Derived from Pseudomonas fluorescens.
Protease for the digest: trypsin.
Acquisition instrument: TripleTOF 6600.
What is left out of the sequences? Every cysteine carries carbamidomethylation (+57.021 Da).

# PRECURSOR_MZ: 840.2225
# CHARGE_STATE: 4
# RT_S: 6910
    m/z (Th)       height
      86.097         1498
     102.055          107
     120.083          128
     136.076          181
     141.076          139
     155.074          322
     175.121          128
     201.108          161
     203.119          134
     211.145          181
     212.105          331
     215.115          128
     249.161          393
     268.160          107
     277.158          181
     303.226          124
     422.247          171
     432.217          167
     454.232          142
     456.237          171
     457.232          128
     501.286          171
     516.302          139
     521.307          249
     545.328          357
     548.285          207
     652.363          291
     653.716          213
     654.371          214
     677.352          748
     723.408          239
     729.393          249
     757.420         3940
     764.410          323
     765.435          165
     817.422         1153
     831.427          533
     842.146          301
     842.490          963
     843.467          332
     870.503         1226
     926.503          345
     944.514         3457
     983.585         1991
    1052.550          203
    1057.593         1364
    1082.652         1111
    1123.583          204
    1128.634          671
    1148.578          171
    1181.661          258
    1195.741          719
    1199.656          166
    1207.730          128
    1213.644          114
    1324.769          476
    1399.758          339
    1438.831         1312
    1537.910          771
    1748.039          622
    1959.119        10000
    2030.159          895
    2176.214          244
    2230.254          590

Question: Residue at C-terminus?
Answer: R = arginine.

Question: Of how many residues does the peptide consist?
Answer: Residue count: 31.

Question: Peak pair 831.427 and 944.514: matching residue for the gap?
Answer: Delta = 113.087; match: leucine or isoleucine (L/I) (residue mass 113.084).

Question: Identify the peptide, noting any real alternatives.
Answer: YLGLTEPGIIAAEAPNPIVNELVILPDIEKR
Confidence: 99%

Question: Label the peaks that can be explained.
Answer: 86.097 L/I immonium | 102.055 E immonium | 136.076 Y immonium | 175.121 y(1) | 211.145 int(PI) | 212.105 int(PN) | 249.161 a(2) | 277.158 b(2) | 521.307 int(PNPIV) | 653.716 y(17)^3 | 654.371 y(11)-NH3^2 | 677.352 b(6) | 757.420 y(6) | 831.427 b(8) | 870.503 y(7) | 926.503 b(9)-H2O | 944.514 b(9) | 983.585 y(8) | 1057.593 b(10) | 1082.652 y(9) | 1128.634 b(11) | 1181.661 b(12)-H2O | 1195.741 y(10) | 1199.656 b(12) | 1324.769 y(11) | 1399.758 b(14) | 1438.831 y(12) | 1537.910 y(13) | 1748.039 y(15) | 1959.119 y(17) | 2030.159 y(18) | 2230.254 y(20)

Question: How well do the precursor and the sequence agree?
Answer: That is an error of +0.4 ppm, since the calculated m/z is 840.2222.

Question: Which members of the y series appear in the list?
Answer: y1, y6, y7, y8, y9, y10, y11, y12, y13, y15, y17, y18 and y20.